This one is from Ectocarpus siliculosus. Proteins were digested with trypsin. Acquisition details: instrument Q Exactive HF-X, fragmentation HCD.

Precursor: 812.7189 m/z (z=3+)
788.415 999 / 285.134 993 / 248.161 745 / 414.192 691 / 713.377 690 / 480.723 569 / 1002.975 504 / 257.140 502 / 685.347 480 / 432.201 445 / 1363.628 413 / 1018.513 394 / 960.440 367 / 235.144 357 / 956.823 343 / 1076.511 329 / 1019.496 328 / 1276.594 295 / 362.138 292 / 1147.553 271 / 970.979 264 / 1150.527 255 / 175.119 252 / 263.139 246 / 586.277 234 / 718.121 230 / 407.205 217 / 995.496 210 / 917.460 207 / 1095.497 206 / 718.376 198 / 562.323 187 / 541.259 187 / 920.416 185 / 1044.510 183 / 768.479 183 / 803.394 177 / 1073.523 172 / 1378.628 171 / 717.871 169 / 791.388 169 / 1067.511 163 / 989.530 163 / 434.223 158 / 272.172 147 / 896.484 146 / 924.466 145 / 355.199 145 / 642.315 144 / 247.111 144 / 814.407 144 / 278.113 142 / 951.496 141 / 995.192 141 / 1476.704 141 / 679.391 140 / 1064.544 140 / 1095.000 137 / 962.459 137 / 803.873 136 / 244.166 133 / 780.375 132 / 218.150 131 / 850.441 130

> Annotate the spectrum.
[(248.161, "y2"), (434.223, "y4"), (562.323, "y5"), (788.415, "y7"), (917.460, "y8"), (1018.513, "y9"), (1147.553, "y10"), (1276.594, "y11"), (1363.628, "y12"), (1476.704, "y13"), (1002.975, "y18(2+)"), (1076.511, "y19(2+)"), (285.134, "b2"), (432.201, "b3"), (586.277, "b5"), (685.347, "b6"), (407.205, "b7(2+)"), (960.440, "b8"), (480.723, "b8(2+)"), (1073.523, "b9"), (1095.000, "b19(2+)"), (970.979, "y18-CH4SO(2+)"), (1044.510, "y19-CH4SO(2+)"), (1067.511, "y19-H2O(2+)"), (414.192, "b3-H2O"), (257.140, "a2"), (791.388, "precursor-CH4SO(3+)"), (355.199, "int PEK"), (541.259, "int PEKAD"), (1095.497, "b19(2+) M+1")]

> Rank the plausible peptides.
HFFPGVQM(ox)LSEETEPEKADTK
Confidence: 99%

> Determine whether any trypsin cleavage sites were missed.
Number missed: 1, directly after K17.

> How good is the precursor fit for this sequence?
The calculated m/z comes out at 812.7178, for an error of +1.4 ppm.

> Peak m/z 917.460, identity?
The peak at m/z 917.460 belongs to y8, i.e. the last 8 residues (EPEKADTK), charge 1+.

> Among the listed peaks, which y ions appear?
y2, y4, y5, y7, y8, y9, y10, y11, y12, y13, y18 and y19.